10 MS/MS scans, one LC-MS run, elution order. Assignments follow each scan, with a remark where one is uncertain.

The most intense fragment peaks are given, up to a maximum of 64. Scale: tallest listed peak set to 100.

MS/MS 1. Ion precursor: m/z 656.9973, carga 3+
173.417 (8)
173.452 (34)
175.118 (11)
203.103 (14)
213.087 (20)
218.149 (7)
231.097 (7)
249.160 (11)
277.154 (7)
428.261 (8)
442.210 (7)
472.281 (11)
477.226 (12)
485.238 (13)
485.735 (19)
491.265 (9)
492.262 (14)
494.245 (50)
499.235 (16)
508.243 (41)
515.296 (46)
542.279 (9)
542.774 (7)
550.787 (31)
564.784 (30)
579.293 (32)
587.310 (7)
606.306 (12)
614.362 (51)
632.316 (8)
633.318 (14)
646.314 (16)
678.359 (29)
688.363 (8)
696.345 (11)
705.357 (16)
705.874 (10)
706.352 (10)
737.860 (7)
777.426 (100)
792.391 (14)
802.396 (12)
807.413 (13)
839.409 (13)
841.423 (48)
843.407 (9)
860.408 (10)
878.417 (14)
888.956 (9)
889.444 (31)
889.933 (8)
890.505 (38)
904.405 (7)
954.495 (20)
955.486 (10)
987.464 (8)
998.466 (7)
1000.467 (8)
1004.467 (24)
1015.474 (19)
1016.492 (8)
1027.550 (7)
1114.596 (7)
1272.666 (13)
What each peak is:
* 175.118 = y1 +R
* 492.262 = y4 +GIM(ox)
* 579.293 = y5 +S
* 678.359 = y6 +V
* 841.423 = y7 +Y
* 954.495 = y8 +L
* 839.409 = y15++
* 633.318 = b5
* 878.417 = b8 +GTS
* 1015.474 = b9 +H
* 508.243 = b9++
* 564.784 = b10++ +L
* 646.314 = b11++ +Y
* 428.261 = y4-CH4SO
* 515.296 = y5-CH4SO
* 614.362 = y6-CH4SO
* 777.426 = y7-CH4SO
* 890.505 = y8-CH4SO
* 1114.596 = y10-CH4SO
* 1272.666 = y12-CH4SO
* 802.396 = y14-NH3++
* 807.413 = y15-CH4SO++
* 860.408 = b8-H2O
* 499.235 = b9-H2O++
Leading candidate: KYGFHGTSHLYVSGIM(ox)R
Assignment confidence: firm, 99%
Runners-up: n/a
Source protein: Acetate kinase (ackA, Q8RED7); Protein positions: 177-193; Species: Fusobacterium nucleatum

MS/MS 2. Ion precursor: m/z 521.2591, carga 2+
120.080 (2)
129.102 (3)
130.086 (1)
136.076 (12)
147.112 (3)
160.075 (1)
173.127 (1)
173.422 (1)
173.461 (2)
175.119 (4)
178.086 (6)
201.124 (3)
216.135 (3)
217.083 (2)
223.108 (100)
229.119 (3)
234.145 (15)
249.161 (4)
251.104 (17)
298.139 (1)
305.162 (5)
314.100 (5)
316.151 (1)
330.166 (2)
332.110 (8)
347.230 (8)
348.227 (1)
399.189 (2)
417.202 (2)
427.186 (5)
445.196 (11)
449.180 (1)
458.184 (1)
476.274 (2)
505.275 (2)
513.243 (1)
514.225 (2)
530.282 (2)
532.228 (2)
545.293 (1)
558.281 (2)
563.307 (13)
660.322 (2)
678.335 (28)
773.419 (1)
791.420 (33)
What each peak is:
* 147.112 = y1 +K
* 234.145 = y2 +S
* 347.230 = y3 +I
* 476.274 = y4 +E
* 563.307 = y5 +S
* 678.335 = y6 +D
* 791.420 = y7 +I
* 251.104 = b2 +SY
* 129.102 = y1-H2O
* 130.086 = y1-NH3
* 216.135 = y2-H2O
* 545.293 = y5-H2O
* 660.322 = y6-H2O
* 223.108 = a2
* 201.124 = int IS
* 217.083 = int SE
* 229.119 = int ID
* 298.139 = int IDS-H2O
* 314.100 = int DSE-H2O
* 316.151 = int IDS
* 330.166 = int SEI
* 332.110 = int DSE
* 417.202 = int SEIS
* 445.196 = int IDSE
* 136.076 = Y immonium
Leading candidate: SYIDSEISK
Assignment confidence: firm, 99%
Runners-up: n/a
Source protein: MORN repeat protein (HMPREF0397_2085, D5RFV0); Protein positions: 194-202; Species: Fusobacterium nucleatum

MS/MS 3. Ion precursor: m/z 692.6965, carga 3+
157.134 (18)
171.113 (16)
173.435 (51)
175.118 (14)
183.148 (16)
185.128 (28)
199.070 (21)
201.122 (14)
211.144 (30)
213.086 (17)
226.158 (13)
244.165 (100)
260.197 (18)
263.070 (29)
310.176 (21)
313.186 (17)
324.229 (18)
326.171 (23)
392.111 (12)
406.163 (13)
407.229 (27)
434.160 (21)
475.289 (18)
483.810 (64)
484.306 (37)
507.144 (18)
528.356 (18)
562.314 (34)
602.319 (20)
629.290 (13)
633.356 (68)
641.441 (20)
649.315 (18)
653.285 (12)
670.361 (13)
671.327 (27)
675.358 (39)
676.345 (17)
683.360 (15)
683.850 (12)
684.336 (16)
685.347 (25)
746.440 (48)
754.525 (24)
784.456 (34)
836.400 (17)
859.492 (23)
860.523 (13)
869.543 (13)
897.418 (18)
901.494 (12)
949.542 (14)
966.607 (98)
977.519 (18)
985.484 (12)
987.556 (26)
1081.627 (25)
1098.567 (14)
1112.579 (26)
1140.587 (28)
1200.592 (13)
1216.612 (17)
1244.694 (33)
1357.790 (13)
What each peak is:
* 260.197 = y2 +LK
* 475.289 = y4 +SQ
* 562.314 = y5 +S
* 633.356 = y6 +A
* 746.440 = y7 +L
* 185.128 = b2 +LA
* 313.186 = b3 +Q
* 157.134 = a2
Leading candidate: LAQASVSC(cam)GNTGALLASSQLK
Assignment confidence: tentative, 45%
Runners-up: IAQASVSC(cam)GNTGALLASSQLK (tentative, 45%)
Mass alone cannot separate the I and L versions.

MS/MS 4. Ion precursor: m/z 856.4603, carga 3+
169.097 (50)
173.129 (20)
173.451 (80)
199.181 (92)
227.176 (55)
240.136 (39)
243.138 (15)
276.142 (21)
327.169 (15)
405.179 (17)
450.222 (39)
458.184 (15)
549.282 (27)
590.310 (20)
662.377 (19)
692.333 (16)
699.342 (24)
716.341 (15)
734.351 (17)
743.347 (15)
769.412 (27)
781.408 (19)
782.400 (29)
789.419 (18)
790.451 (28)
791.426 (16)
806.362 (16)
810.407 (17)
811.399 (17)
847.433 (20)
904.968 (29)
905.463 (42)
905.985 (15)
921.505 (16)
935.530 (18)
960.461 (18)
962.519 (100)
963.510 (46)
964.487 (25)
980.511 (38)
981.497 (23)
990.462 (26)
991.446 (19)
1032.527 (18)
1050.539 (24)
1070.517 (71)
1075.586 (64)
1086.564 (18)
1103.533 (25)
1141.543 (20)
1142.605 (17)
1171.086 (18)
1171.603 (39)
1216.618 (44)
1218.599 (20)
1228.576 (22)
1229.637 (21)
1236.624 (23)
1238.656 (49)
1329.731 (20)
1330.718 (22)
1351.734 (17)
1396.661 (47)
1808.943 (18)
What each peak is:
* 450.222 = y4
* 549.282 = y5 +V
* 662.377 = y6 +L
* 962.519 = y9 +GDK
* 1075.586 = y10 +I
* 1238.656 = y11 +Y
* 1351.734 = y12 +I
* 769.412 = y14++ +GE
* 1808.943 = y17 +PSS
* 904.968 = y17++
* 1171.086 = y22++
* 227.176 = b2 +LI
* 1216.618 = b12
* 1329.731 = b13 +I
* 847.433 = y16-H2O++
* 199.181 = a2
* 405.179 = int AGFE
* 905.463 = y17++ M+1
Leading candidate: LIAGFEKPSSGEIYIGDKLVSSEK
Assignment confidence: good, 90%
Runners-up: n/a
Source protein: ABC transporter, ATP-binding protein (HMPREF0397_0119, D5RA84); Protein positions: 48-71; Species: Fusobacterium nucleatum

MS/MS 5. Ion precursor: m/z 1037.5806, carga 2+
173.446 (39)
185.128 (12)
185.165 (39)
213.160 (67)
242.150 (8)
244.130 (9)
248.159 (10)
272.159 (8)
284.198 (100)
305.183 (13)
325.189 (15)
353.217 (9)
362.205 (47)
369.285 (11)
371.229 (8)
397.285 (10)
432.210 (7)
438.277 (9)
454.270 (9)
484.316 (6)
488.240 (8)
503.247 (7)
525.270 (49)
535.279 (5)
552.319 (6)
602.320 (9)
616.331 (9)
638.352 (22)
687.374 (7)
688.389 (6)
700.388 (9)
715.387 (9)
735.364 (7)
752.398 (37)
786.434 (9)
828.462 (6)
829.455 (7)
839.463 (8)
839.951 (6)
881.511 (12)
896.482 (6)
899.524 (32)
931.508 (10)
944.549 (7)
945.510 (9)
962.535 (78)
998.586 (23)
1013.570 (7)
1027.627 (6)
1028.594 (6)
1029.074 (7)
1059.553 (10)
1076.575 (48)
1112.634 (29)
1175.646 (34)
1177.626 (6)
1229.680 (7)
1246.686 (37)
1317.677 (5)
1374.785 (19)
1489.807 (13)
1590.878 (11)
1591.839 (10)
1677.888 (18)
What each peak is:
* 248.159 = y2 +TK
* 305.183 = y3 +G
* 362.205 = y4 +G
* 525.270 = y5 +Y
* 638.352 = y6 +L
* 752.398 = y7 +N
* 962.535 = y9 +PI
* 1076.575 = y10 +N
* 1175.646 = y11 +V
* 1246.686 = y12 +A
* 1374.785 = y13 +K
* 1489.807 = y14 +D
* 1677.888 = y16 +ST
* 931.508 = y18++ +AL
* 213.160 = b2 +VI
* 284.198 = b3 +A
* 397.285 = b4 +L
* 484.316 = b5 +S
* 700.388 = b7 +TD
* 899.524 = b9 +KA
* 998.586 = b10 +V
* 1112.634 = b11 +N
* 735.364 = y7-NH3
* 945.510 = y9-NH3
* 1059.553 = y10-NH3
* 881.511 = b9-H2O
* 185.165 = a2
* 369.285 = a4
* 1029.074 = prec-NH3++
* 185.128 = int IA
* 244.130 = int DK
* 325.189 = int NPI
* 432.210 = int STDK
Leading candidate: VIALSTDKAVNPINLYGGTK
Assignment confidence: firm, 99%
Runners-up: n/a
Source protein: UDP-N-acetylglucosamine 4,6-dehydratase (pseB, D5RFG3); Protein positions: 127-146; Species: Fusobacterium nucleatum

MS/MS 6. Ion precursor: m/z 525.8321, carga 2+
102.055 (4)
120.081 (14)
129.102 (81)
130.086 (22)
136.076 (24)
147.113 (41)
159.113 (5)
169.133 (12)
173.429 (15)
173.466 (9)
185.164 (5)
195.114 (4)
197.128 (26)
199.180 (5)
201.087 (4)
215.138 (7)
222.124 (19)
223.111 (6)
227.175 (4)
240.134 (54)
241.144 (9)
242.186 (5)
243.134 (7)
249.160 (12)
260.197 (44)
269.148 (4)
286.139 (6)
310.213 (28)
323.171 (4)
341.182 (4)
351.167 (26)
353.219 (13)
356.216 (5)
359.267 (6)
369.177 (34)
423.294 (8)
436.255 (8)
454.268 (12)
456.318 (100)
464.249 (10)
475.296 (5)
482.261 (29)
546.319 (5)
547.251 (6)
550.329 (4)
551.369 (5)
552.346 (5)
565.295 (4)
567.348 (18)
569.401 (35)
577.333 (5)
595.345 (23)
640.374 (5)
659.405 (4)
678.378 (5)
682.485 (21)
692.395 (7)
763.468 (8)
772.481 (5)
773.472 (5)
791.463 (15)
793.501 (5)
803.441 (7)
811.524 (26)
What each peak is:
* 147.113 = y1 +K
* 260.197 = y2 +I
* 359.267 = y3 +V
* 456.318 = y4 +P
* 569.401 = y5 +L
* 682.485 = y6 +L
* 811.524 = y7 +E
* 240.134 = b2 +(pyro)-QK
* 369.177 = b3 +E
* 482.261 = b4 +L
* 595.345 = b5 +L
* 692.395 = b6 +P
* 791.463 = b7 +V
* 129.102 = y1-H2O
* 130.086 = y1-NH3
* 242.186 = y2-H2O
* 222.124 = b2-H2O
* 223.111 = b2-NH3
* 351.167 = b3-H2O
* 464.249 = b4-H2O
* 577.333 = b5-H2O
* 341.182 = a3
* 454.268 = a4
* 567.348 = a5
* 763.468 = a7
* 169.133 = int PV-CO
* 197.128 = int PV
* 199.180 = int LL-CO
* 215.138 = int EL-CO
* 227.175 = int LL
* 243.134 = int EL
* 310.213 = int LPV
* 356.216 = int ELL
* 423.294 = int LLPV
* 102.055 = E immonium
Leading candidate: (pyro)-QKELLPVIK
Assignment confidence: firm, 99%
Runners-up: n/a
Source protein: Putative alanine racemase (HMPREF0397_1525, D5RE90); Protein positions: 26-34; Species: Fusobacterium nucleatum

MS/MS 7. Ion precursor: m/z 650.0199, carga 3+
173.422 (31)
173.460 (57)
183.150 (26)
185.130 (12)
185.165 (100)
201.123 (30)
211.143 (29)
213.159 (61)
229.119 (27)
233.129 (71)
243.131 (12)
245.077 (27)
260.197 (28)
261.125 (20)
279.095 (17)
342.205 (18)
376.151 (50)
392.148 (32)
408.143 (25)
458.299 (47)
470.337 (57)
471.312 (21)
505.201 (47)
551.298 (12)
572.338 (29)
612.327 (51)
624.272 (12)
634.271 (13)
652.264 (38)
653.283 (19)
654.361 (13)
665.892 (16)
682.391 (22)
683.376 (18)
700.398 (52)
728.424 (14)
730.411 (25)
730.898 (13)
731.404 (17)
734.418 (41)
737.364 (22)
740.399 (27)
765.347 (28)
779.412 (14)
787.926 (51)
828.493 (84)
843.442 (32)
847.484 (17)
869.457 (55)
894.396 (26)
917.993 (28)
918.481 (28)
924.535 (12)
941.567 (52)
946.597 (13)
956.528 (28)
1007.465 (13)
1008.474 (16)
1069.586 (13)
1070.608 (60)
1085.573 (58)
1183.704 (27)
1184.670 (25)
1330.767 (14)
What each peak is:
* 260.197 = y2 +IK
* 458.299 = y4 +PT
* 572.338 = y5 +N
* 700.398 = y6 +Q
* 828.493 = y7 +K
* 941.567 = y8 +I
* 1070.608 = y9 +E
* 1183.704 = y10 +L
* 1330.767 = y11 +F
* 665.892 = y11++
* 730.411 = y12++ +E
* 787.926 = y13++ +D
* 869.457 = y14++ +Y
* 917.993 = y15++ +P
* 612.327 = y15+++
* 211.143 = b2 +IP
* 765.347 = b6
* 1007.465 = b8 +LE
* 682.391 = y6-H2O
* 683.376 = y6-NH3
* 924.535 = y8-NH3
* 779.412 = y13-NH3++
* 737.364 = b12-NH3++
* 183.150 = a2
* 376.151 = int PYD
* 392.148 = int DEF
* 408.143 = int YDE
* 652.264 = int PYDEF
* 1008.474 = b8 M+1
Leading candidate: IPYDEFLEIKQNPTIK
Assignment confidence: firm, 99%
Runners-up: n/a
Source protein: Alcohol dehydrogenase, iron-dependent (HMPREF0397_0443, D5RB58); Protein positions: 58-73; Species: Fusobacterium nucleatum

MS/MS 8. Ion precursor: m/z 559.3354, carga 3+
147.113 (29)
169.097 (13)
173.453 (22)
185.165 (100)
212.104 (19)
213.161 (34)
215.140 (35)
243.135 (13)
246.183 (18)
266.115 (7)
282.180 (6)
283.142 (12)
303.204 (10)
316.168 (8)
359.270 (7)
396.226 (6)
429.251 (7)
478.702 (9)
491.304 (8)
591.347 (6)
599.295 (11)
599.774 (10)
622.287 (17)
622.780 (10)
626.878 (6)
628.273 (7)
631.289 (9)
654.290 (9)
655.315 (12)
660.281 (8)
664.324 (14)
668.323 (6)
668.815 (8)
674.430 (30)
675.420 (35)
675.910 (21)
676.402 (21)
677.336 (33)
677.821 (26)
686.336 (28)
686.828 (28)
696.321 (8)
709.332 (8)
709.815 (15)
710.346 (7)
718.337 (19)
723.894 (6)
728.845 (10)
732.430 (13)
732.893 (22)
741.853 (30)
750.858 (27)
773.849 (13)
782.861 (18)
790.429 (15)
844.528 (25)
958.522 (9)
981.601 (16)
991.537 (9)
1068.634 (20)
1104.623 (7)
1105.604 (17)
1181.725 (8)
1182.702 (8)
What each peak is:
* 147.113 = y1 +K
* 246.183 = y2 +V
* 359.270 = y3 +L
* 674.430 = y6 +PAF
* 844.528 = y8 +GL
* 981.601 = y9 +H
* 491.304 = y9++
* 1068.634 = y10 +S
* 1181.725 = y11 +L
* 626.878 = y12++ +A
* 675.420 = y13++ +P
* 732.430 = y14++ +N
* 213.161 = b2 +LV
* 591.347 = b6-NH3
* 185.165 = a2
* 283.142 = int NPA
* 316.168 = int PAF
* 396.226 = int NPAL
* 429.251 = int LPAF
Leading candidate: LVNPALSHGLPAFLVK
Assignment confidence: firm, 99%
Runners-up: n/a
Source protein: Histidine ammonia-lyase 2 (hutH2, Q8RDU4); Protein positions: 360-375; Species: Fusobacterium nucleatum

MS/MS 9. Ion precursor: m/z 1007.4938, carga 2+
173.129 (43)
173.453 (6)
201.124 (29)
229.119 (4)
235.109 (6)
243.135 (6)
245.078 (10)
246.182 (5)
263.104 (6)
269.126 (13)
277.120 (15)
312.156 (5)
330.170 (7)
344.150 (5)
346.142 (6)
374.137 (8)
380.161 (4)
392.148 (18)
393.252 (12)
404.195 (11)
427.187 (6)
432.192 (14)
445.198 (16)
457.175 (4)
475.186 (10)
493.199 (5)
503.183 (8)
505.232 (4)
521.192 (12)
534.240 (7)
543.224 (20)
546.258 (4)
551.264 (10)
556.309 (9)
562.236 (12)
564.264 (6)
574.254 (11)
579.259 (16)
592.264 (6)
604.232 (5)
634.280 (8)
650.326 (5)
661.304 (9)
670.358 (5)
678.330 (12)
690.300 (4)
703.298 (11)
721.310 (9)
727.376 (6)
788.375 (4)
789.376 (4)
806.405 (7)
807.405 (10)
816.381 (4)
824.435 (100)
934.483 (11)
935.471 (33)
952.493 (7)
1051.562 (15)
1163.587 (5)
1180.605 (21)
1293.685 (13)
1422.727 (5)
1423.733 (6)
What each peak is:
* 246.182 = y2 +VK
* 393.252 = y3 +F
* 556.309 = y4 +Y
* 670.358 = y5 +N
* 727.376 = y6 +G
* 824.435 = y7 +P
* 952.493 = y8 +Q
* 1051.562 = y9 +V
* 1180.605 = y10 +E
* 1293.685 = y11 +I
* 1422.727 = y12 +E
* 201.124 = b2 +TV
* 330.170 = b3 +E
* 445.198 = b4 +D
* 592.264 = b5 +F
* 721.310 = b6 +E
* 807.405 = y7-NH3
* 935.471 = y8-NH3
* 1163.587 = y10-NH3
* 312.156 = b3-H2O
* 427.187 = b4-H2O
* 574.254 = b5-H2O
* 703.298 = b6-H2O
* 816.381 = b7-H2O
* 173.129 = a2
* 229.119 = int VE
* 235.109 = int DF-CO
* 243.135 = int EI
* 245.078 = int ED
* 263.104 = int DF
* 269.126 = int PGN
* 277.120 = int FE
* 344.150 = int VED
* 374.137 = int EDF-H2O
* 392.148 = int EDF
* 432.192 = int PGNY
* 505.232 = int DFEI
* 521.192 = int EDFE
* 579.259 = int PGNYF
* 678.330 = int PGNYFV
* 1423.733 = y12 M+1
Leading candidate: TVEDFEIEVQPGNYFVK
Assignment confidence: firm, 99%
Runners-up: n/a
Source protein: YARHG domain-containing protein (HMPREF0397_1238, D5RDF3); Protein positions: 196-212; Species: Fusobacterium nucleatum

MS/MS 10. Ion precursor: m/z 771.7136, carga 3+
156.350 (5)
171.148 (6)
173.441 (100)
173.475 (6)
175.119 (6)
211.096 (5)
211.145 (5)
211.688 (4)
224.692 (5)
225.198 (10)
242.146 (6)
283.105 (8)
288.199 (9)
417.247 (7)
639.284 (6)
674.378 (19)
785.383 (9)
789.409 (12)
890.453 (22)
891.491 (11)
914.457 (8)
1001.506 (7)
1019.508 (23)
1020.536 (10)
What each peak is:
* 175.119 = y1 +R
* 288.199 = y2 +I
* 417.247 = y3 +E
* 674.378 = y6 +GSI
* 789.409 = y7 +D
* 890.453 = y8 +T
* 1019.508 = y9 +E
* 1001.506 = y9-H2O
Leading candidate: M(ox)TDFDKLTLNVETDGSIEIR
Assignment confidence: good, 90%
Runners-up: n/a
Source protein: DNA-directed RNA polymerase subunit alpha (rpoA, Q8RE44); Protein positions: 190-209; Species: Fusobacterium nucleatum

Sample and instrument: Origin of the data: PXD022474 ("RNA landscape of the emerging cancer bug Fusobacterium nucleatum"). The specimen is from Fusobacterium nucleatum subsp. nucleatum ATCC 23726. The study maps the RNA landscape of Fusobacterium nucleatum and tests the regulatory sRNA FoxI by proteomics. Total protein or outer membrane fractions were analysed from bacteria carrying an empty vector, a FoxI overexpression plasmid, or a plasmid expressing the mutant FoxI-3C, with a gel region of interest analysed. Sample details: strain: ATCC 23726. Digested with trypsin. Data were collected with HCD fragmentation on Orbitrap Fusion.